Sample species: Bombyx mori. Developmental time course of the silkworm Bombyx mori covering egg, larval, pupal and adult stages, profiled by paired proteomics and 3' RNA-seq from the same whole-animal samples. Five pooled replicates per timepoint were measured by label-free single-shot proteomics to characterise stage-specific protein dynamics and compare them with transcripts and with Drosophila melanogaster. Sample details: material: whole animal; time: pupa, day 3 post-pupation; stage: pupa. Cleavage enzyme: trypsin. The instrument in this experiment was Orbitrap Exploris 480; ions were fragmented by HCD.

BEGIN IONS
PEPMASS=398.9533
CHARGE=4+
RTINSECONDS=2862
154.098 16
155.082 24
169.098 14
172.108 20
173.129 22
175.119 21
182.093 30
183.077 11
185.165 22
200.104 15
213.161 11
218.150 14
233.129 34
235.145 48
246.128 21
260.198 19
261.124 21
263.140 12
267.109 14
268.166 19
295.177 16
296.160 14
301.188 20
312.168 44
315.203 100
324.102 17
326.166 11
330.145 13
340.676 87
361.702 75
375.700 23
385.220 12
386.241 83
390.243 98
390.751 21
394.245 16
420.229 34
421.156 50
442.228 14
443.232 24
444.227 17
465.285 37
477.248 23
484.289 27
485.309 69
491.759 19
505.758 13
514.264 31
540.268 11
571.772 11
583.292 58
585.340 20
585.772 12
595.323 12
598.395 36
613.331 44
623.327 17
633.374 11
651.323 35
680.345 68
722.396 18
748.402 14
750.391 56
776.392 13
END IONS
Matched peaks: y2 260.20, y3 420.23, y4 583.29, y5 680.35, y5^2 340.68, y10^3 444.23, y11^3 477.25, b2 263.14, b6 776.39, b8^2 505.76, a2 235.15, a6 748.40, internal LRD 385.22, internal PYC[Carbamidomethyl] 421.16, internal VLRD 484.29, internal LRDE 514.26
Best match: YVLRDEHPYC[Carbamidomethyl]IK
Confidence: firm
Modifications: carbamidomethylation on C10 | Formula: C72H109N19O20S | Calculated mass: 1591.7817 Da | Explained intensity: 28% | Backbone bonds with an ion: 7 of 11 | Measured neutral mass: 1591.784 Da